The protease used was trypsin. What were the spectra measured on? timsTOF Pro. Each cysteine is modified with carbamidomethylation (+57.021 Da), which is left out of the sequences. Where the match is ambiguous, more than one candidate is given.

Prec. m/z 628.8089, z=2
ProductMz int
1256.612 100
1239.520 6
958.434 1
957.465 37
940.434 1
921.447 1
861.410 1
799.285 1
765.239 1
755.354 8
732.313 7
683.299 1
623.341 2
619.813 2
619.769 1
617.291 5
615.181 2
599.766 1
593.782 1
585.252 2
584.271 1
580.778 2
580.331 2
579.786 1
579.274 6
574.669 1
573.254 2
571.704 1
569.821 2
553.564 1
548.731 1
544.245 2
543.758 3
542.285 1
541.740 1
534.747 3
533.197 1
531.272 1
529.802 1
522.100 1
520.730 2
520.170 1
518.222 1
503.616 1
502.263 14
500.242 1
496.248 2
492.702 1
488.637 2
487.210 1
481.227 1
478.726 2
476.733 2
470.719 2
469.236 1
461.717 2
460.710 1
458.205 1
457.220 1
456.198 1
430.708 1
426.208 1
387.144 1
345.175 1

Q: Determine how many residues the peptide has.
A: 11 residues.

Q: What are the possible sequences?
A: VAEPKDDPTER - near certain

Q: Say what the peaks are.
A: precursor = 1256.612, y8 = 957.465, y4 = 502.263, b7 = 755.354, y6 = 732.313, y10^2 = 579.274, y5 = 617.291, y9^2 = 543.758, y9-H2O^2 = 534.747, precursor-H2O^2 = 619.813, y8-NH3^2 = 470.719, y7^2 = 430.708, y8-NH3 = 940.434

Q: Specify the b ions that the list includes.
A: b7.